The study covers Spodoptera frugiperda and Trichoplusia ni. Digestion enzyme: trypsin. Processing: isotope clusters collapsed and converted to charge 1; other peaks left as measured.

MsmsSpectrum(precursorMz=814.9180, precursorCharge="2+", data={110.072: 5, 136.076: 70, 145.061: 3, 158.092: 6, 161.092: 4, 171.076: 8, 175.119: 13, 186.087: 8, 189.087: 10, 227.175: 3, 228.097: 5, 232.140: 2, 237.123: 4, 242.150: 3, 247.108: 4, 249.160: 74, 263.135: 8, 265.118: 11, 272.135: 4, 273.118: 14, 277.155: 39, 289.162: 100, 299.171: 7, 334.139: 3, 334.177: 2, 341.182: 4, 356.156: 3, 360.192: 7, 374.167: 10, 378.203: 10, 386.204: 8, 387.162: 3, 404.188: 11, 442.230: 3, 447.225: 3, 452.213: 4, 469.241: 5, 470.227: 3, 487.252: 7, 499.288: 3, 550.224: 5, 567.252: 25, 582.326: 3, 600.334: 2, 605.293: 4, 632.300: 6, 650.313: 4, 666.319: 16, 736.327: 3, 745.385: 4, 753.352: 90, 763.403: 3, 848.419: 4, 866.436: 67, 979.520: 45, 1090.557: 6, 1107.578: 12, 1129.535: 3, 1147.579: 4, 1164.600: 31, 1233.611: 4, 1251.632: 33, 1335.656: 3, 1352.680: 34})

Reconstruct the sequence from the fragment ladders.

At charge 2+, a precursor m/z of 814.9180 gives a neutral mass of 1627.821 Da.

y series, C-terminal end first, starting from the mass of water plus a proton (19.018):
y1 175.119: +156.101 = R
y2 232.140: +57.021 = G
y3 289.162: +57.022 = G
y4 404.188: +115.026 = D
y5 567.252: +163.064 = Y
y6 666.319: +99.067 = V
y7 753.352: +87.033 = S
y8 866.436: +113.084 = L/I
y9 979.520: +113.084 = L/I
y10 1107.578: +128.058 = Q
y11 1164.600: +57.022 = G
y12 1251.632: +87.032 = S
y13 1352.680: +101.048 = T
Remainder from the last y ion to MH+: 276.15 = possibly L/I + Y

In the b series, reading runs from the N-terminus and begins at a proton (1.007):
b2 277.155: +276.148 = possibly L/I + Y
b3 378.203: +101.048 = T
b(n) 650.313: +272.110 = a stretch that the mass alone does not identify
b(n) 763.403: +113.090 = L/I

So far the sequence reads <gap 276.148>TSGQLLSVYDGGR, with masses in place of the unread parts. L is written for L/I.

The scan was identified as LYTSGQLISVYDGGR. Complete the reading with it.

276.148 Da is LY, whose residues add up to 276.147.
Calculated mass 1627.821 Da; observed 1627.821 Da.

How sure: 99%
What each peak is: 136.08 [immonium Y], 145.06 [int SG], 158.09 [y(1)-NH3], 161.09 [int TS-CO], 171.08 [int TS-H2O], 175.12 [y(1)], 186.09 [int GQ], 189.09 [int TS], 227.18 [int LI], 232.14 [y(2)], 237.12 [int YT-CO], 242.15 [int QL], 247.11 [int YT-H2O], 249.16 [a(2)], 265.12 [int YT], 272.14 [y(3)-NH3], 273.12 [int SGQ], 277.16 [b(2)], 289.16 [y(3)], 299.17 [int GQL], 360.19 [b(3)-H2O], 374.17 [int TSGQ], 378.20 [b(3)], 386.20 [int SGQL], 387.16 [y(4)-NH3], 404.19 [y(4)], 447.23 [b(4)-H2O], 550.22 [y(5)-NH3], 567.25 [y(5)], 632.30 [b(6)-H2O], 650.31 [b(6)], 666.32 [y(6)], 736.33 [y(7)-NH3], 745.39 [b(7)-H2O], 753.35 [y(7)], 763.40 [b(7)], 848.42 [y(8)-H2O], 866.44 [y(8)], 979.52 [y(9)], 1090.56 [y(10)-NH3], 1107.58 [y(10)], 1147.58 [y(11)-NH3], 1164.60 [y(11)], 1233.61 [y(12)-H2O], 1251.63 [y(12)], 1335.66 [y(13)-NH3], 1352.68 [y(13)]